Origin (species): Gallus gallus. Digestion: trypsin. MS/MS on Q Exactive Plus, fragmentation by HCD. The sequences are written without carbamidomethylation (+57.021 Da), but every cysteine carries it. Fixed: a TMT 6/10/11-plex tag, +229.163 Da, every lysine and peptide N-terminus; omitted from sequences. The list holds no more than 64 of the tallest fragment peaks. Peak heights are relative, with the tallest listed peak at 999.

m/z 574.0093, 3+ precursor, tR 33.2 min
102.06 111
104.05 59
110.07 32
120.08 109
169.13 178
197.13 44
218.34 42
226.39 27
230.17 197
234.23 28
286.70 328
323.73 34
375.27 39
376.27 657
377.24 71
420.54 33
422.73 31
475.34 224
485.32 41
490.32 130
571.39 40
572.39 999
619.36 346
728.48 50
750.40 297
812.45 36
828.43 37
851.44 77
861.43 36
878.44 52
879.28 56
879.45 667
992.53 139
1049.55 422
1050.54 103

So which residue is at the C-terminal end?
That is lysine (K).

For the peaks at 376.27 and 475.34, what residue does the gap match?
That is a gap of 99.07, so it matches valine (V) (residue mass 99.07).

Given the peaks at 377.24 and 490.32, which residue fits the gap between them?
The interval measures 113.08 and matches leucine or isoleucine (L/I), residue mass 113.08.

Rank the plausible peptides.
1) FIEMELGVPVK (confident)

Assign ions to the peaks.
376.27: y_1 +K
475.34: y_2 +V
572.39: y_3 +P
286.70: y_3++
728.48: y_5 +GV
377.24: b_1 +F
490.32: b_2 +I
619.36: b_3 +E
750.40: b_4 +M
879.45: b_5 +E
992.53: b_6 +L
1049.55: b_7 +G
861.43: b_5-H2O
169.13: internal VP-CO
197.13: internal VP
102.06: imm(E)
104.05: imm(M)
120.08: imm(F)
230.17: cleaved tag

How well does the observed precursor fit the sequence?
theoretical_mz=574.0088; error=+0.8 ppm.